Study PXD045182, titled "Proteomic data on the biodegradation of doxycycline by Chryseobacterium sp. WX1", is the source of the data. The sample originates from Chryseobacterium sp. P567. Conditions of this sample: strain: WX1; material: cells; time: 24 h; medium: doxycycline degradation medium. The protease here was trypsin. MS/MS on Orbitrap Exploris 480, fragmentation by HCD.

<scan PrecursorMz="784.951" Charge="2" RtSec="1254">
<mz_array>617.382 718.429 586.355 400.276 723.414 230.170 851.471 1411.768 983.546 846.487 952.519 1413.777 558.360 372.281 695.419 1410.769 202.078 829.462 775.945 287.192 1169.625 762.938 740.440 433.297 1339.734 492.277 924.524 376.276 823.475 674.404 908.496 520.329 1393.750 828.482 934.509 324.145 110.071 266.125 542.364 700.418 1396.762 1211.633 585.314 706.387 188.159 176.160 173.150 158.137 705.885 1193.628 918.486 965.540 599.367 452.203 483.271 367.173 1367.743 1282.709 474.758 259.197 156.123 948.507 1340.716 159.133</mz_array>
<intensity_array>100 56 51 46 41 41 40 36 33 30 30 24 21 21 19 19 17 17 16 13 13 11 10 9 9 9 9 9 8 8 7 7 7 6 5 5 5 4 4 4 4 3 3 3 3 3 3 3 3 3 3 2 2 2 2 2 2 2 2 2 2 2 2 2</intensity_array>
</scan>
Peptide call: [TMT6plex]-GLWHQTPSGK[TMT6plex] (confidence 99%)
Monoisotopic mass: 1567.8877 Da; Matched intensity: 78%
Fragment assignments: y4 = 617.382; y5 = 718.429; b3 = 586.355; b2 = 400.276; b4 = 723.414; intact tag = 230.170; b5 = 851.471; y7 = 983.546; y6 = 846.487; b6 = 952.519; a3 = 558.360; a2 = 372.281; a4 = 695.419; y6-NH3 = 829.462; prec-H2O^2+ = 775.945; b1 = 287.192; y8 = 1169.625; y2 = 433.297; y7^2+ = 492.277; a6 = 924.524; y1 = 376.276; a5 = 823.475; y3 = 520.329; y6-H2O = 828.482; b6-H2O = 934.509; internal-WH = 324.145; imm H = 110.071; internal-HQ = 266.125; y5-H2O = 700.418; y8^2+ = 585.314; b9 = 1193.628; y7-H2O = 965.540; y4-H2O = 599.367; internal-WHQ = 452.203; y7-H2O^2+ = 483.271; internal-HQT = 367.173; y9 = 1282.709; a1 = 259.197